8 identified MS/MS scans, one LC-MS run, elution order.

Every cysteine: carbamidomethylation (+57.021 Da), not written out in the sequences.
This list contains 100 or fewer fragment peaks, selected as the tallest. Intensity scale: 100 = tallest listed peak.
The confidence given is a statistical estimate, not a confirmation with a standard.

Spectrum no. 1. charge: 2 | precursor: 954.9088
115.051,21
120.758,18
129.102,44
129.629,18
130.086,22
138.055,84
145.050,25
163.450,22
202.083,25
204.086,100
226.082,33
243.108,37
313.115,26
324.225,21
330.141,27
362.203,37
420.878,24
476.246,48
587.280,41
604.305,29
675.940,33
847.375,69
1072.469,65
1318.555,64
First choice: SNQNFNDQNNEQNTNK
Estimated probability: 90%
PTMs: none
Chemical formula: C74H113N27O33
Bond coverage: 6 of 15
Taxon: Apis mellifera
Precursor neutral mass: 1907.803 Da
Peaks accounted for: 129.102 [y1-H2O+], 130.086 [y1-NH3+], 202.083 [b2+], 243.108 [internal-NQ], 313.115 [b3-NH3+], 330.141 [b3+], 362.203 [y3+], 476.246 [y4+], 587.280 [y5-NH3+], 604.305 [y5+], 1072.469 [y9-NH3+], 1318.555 [y11+]

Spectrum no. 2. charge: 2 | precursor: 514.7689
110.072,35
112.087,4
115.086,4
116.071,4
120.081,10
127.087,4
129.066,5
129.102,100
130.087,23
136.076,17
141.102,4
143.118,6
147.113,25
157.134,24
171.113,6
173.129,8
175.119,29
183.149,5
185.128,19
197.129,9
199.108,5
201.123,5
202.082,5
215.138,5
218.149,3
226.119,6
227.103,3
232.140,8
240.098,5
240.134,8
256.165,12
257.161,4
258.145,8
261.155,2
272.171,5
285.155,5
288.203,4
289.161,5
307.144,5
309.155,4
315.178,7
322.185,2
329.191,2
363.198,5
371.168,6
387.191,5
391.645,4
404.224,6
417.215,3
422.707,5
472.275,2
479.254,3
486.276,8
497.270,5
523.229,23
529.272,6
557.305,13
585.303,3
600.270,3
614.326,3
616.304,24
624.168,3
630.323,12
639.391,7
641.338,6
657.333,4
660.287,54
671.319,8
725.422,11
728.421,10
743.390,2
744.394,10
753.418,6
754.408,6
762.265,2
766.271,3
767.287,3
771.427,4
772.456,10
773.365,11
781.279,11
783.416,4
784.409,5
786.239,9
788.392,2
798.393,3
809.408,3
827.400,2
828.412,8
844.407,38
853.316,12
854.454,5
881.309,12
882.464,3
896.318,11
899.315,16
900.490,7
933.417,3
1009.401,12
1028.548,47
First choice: AIALHCSTR
Estimated probability: 99%
PTMs: only the fixed ones
Chemical formula: C42H73N15O13S
Bond coverage: 7 of 8
Taxon: Apis mellifera
Precursor neutral mass: 1027.523 Da
Peaks accounted for: 110.072 [imm(H)], 112.087 [imm(R-NH3)], 157.134 [a2+], 175.119 [y1+], 185.128 [b2+], 256.165 [b3+], 322.185 [internal-ALH], 363.198 [y3+], 387.191 [y6++], 422.707 [y7++], 479.254 [y8++], 523.229 [y4+], 660.287 [y5+], 773.365 [y6+], 844.407 [y7+]

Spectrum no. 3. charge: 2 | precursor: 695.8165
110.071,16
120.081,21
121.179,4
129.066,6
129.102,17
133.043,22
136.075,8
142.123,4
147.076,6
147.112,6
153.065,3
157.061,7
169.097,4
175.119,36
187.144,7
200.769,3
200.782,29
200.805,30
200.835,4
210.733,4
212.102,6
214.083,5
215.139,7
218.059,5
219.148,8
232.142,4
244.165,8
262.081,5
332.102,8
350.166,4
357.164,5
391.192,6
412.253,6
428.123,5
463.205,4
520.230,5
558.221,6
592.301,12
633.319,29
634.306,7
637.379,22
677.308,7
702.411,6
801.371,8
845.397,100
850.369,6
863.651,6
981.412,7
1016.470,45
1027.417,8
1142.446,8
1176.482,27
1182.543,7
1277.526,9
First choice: ITCGNPDLETDR
Estimated probability: 99%
PTMs: only the fixed ones
Chemical formula: C55H91N17O23S
Bond coverage: 8 of 11
Taxon: Apis mellifera
Precursor neutral mass: 1389.618 Da
Peaks accounted for: 133.043 [imm(C(cam))], 175.119 [y1+], 187.144 [a2+], 212.102 [internal-NP], 215.139 [b2+], 218.059 [internal-CG], 332.102 [internal-CGN], 357.164 [b3-H2O+], 391.192 [y3+], 520.230 [y4+], 633.319 [y5+], 845.397 [y7+], 1016.470 [y9+], 1176.482 [y10+], 1277.526 [y11+]

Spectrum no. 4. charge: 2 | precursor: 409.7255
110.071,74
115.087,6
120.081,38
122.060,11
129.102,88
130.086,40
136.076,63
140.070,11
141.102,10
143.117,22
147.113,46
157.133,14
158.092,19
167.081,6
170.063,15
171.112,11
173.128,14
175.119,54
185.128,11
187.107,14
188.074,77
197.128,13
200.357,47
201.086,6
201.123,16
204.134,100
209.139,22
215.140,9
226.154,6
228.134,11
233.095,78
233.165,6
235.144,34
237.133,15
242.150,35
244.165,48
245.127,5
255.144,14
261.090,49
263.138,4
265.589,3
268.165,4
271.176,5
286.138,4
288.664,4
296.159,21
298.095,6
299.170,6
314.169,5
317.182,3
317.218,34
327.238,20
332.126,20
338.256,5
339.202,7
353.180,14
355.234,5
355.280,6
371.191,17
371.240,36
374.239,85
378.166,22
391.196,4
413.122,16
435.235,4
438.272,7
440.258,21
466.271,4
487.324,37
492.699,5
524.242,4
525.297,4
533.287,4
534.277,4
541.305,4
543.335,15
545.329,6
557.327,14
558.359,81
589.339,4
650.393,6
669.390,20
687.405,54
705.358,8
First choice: MEALGIGK
Estimated probability: 99%
PTMs: none
Chemical formula: C35H63N9O11S
Bond coverage: 7 of 7
Taxon: Apis mellifera
Precursor neutral mass: 817.436 Da
Peaks accounted for: 129.102 [y1-H2O+], 130.086 [y1-NH3+], 147.113 [y1+], 187.107 [y2-NH3+], 204.134 [y2+], 228.134 [internal-GIG], 233.095 [a2+], 242.150 [internal-ALG], 244.165 [y5++], 261.090 [b2+], 296.159 [internal-EAL-H2O], 314.169 [internal-EAL], 317.218 [y3+], 332.126 [b3+], 355.234 [internal-ALGI], 371.191 [internal-EALG], 374.239 [y4+], 487.324 [y5+], 558.359 [y6+], 669.390 [y7-H2O+], 687.405 [y7+]

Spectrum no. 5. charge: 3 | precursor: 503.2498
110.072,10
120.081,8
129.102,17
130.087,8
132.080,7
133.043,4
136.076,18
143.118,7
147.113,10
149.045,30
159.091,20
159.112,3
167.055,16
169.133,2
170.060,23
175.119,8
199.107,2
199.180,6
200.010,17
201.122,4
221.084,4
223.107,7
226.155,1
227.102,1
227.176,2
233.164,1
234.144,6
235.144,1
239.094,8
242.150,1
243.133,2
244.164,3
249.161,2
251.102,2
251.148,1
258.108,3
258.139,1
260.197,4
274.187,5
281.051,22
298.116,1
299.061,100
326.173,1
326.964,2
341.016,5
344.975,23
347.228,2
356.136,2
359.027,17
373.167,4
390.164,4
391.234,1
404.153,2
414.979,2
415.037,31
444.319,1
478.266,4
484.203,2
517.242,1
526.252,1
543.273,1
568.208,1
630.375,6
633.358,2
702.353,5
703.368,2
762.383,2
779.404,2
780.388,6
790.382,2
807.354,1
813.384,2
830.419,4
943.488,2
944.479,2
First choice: WQSYLQSHMISK
Estimated probability: 99%
PTMs: none
Chemical formula: C68H102N18O19S
Bond coverage: 7 of 11
Taxon: Apis mellifera
Precursor neutral mass: 1506.728 Da
Peaks accounted for: 110.072 [imm(H)], 129.102 [y1-H2O+], 130.087 [y1-NH3+], 136.076 [imm(Y)], 147.113 [y1+], 159.091 [imm(W)], 234.144 [y2+], 298.116 [b2-NH3+], 347.228 [y3+], 478.266 [y4+], 702.353 [y6+], 813.384 [y7-NH3+], 830.419 [y7+], 943.488 [y8+]

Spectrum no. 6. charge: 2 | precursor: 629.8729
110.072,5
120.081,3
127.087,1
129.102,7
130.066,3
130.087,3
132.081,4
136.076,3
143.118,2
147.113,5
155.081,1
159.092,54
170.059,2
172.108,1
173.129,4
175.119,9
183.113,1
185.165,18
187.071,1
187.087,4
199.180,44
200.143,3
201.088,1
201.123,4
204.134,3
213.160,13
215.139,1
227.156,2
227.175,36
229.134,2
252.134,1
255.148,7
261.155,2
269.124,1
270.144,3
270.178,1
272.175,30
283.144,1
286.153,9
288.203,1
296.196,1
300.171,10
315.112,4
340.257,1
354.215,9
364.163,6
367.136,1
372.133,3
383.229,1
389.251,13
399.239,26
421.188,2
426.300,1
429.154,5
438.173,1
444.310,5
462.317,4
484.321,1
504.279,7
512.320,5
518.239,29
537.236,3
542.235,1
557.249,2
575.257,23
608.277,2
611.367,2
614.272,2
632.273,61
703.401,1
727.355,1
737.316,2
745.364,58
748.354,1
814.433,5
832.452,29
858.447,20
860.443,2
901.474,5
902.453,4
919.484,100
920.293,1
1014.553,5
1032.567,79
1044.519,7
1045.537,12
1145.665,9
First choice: ILISSLQDTLR
Estimated probability: 99%
PTMs: none
Chemical formula: C55H99N15O18
Bond coverage: 7 of 10
Taxon: Apis mellifera
Precursor neutral mass: 1257.731 Da
Peaks accounted for: 173.129 [internal-IS-CO], 175.119 [y1+], 183.113 [internal-IS-H2O], 199.180 [a2+], 201.123 [internal-IS], 215.139 [internal-TL], 227.175 [b2+], 288.203 [y2+], 340.257 [b3+], 389.251 [y3+], 504.279 [y4+], 832.452 [y7+], 901.474 [y8-H2O+], 902.453 [y8-NH3+], 919.484 [y8+], 1014.553 [y9-H2O+], 1032.567 [y9+]
Likely interfering peptide: IVWIIGGPGCGK, charge 2, m/z 628.85; its peaks: 147.113 [y1+], 204.134 [y2+], 213.160 [b2+], 364.163 [y3+], 399.239 [b3+], 421.188 [y4+], 512.320 [b4+], 518.239 [y5+], 575.257 [y6+], 745.364 [y8+], 858.447 [y9+]

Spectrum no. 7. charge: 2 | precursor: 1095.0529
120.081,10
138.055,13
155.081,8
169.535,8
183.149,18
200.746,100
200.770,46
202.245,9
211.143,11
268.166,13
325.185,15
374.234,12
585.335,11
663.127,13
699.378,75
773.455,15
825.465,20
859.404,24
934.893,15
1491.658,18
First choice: LGPLGFLSTEDTVCPGNNGLK
Estimated probability: 90%
PTMs: only the fixed ones
Chemical formula: C95H153N25O32S
Bond coverage: 5 of 20
Taxon: Apis mellifera
Precursor neutral mass: 2188.091 Da
Peaks accounted for: 120.081 [imm(F)], 268.166 [b3+], 325.185 [internal-GPLG], 585.335 [b6+], 699.378 [y7+], 859.404 [y8+], 1491.658 [y14+]

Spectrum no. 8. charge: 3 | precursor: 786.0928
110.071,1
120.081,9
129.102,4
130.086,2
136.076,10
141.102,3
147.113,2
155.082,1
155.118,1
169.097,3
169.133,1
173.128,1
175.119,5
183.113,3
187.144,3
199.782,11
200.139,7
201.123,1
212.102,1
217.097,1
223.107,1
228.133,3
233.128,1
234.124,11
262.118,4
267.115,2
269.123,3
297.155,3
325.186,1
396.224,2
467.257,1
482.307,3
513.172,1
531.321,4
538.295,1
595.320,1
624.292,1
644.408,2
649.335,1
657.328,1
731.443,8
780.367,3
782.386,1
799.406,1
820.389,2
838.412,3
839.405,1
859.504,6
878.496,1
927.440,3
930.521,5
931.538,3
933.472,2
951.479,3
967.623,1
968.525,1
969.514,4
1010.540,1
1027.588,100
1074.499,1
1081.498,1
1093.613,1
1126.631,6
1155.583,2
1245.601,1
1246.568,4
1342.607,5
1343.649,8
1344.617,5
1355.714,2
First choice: NFPGGLAAAGSSSLVPAQSITAALR
Estimated probability: 90%
PTMs: none
Chemical formula: C103H170N30O33
Bond coverage: 10 of 24
Taxon: Apis mellifera
Precursor neutral mass: 2355.257 Da
Peaks accounted for: 120.081 [imm(F)], 141.102 [internal-PA-CO], 155.082 [internal-PG], 169.097 [internal-PA], 173.128 [internal-SL-CO], 175.119 [y1+], 183.113 [internal-SL-H2O], 201.123 [internal-SL], 212.102 [internal-PGG], 228.133 [internal-GGL], 234.124 [a2+], 262.118 [b2+], 297.155 [internal-PAQ], 325.186 [internal-PGGL], 396.224 [internal-VPAQ], 467.257 [internal-PGGLAA], 531.321 [y5+], 644.408 [y6+], 657.328 [b7+], 731.443 [y7+], 782.386 [b9-NH3+], 799.406 [b9+], 838.412 [b10-H2O+], 839.405 [b10-NH3+], 859.504 [y8+], 930.521 [y9+], 1027.588 [y10+]

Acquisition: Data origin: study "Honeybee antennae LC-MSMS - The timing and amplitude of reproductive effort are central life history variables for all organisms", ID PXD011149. The sample comes from Apis mellifera. Protease used: trypsin. Data acquired on Q Exactive.